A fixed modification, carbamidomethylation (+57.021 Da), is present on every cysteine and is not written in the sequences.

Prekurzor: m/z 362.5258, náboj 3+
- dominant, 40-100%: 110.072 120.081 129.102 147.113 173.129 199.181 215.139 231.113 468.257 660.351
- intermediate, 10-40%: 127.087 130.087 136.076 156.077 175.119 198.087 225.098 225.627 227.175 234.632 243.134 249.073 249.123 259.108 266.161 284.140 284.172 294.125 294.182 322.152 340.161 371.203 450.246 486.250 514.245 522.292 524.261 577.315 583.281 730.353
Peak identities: y1 (147.113); y2 (284.172); y3 (371.203); y4 (468.257); y4^2+ (234.632); y5 (583.281); y6 (730.353); b2 (227.175); y1-H2O (129.102); y1-NH3 (130.087); y2-H2O (266.161); y4-H2O (450.246); y4-H2O^2+ (225.627); a2 (199.181); internal LE-CO (215.139); internal SH (225.098); internal LE (243.134); internal PSH (322.152); imm(H) (110.072); imm(F) (120.081)
Top hit: ILEFDPSHK
Confidence: confident, 99%
Formula: C50H76N12O15; Theoretical neutral mass: 1084.5553 Da; From protein: LOW QUALITY PROTEIN: tetratricopeptide repeat protein 1-like (LOC118278564, A0A9R0DHP4); Taxon: Spodoptera frugiperda; Stretches of unproven order: none

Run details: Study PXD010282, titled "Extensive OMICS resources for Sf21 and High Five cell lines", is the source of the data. The study's record names Spodoptera frugiperda and Trichoplusia ni. Recorded for this sample: strain: Sf21; material: cells; extract: tryptic peptides, high pH reversed-phase prefractionated; method: MaxQuant Andromeda peak list, HCD FTMS. The proteins underwent trypsin digestion. Where isotope peaks gave a fragment's charge, it was converted to its singly charged m/z.